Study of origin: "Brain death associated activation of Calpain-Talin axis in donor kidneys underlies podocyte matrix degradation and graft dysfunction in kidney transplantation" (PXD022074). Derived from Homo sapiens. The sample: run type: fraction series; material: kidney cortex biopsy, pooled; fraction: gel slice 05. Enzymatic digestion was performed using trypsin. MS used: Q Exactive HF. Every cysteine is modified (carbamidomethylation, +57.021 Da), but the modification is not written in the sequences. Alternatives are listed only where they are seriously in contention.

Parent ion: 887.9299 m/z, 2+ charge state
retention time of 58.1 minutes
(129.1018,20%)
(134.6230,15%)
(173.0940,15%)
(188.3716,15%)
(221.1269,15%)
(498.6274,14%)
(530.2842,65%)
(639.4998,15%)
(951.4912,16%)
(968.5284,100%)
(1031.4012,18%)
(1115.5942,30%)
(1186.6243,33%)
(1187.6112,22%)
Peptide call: DSSNNAAFPILDHFAR (confidence 0.90)
Mods: none
Elemental formula: C78H115N23O25
Precursor error: +1.0 ppm
Intensity explained: 62%
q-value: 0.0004
Precursor neutral mass: 1773.845 Da
Residues the ladder does not order: D1-A6, P9-D12, H13-R16
Assignments:
mz,ion
530.2842,y4
951.4912,y8-NH3
968.5284,y8
1115.5942,y9
1186.6243,y10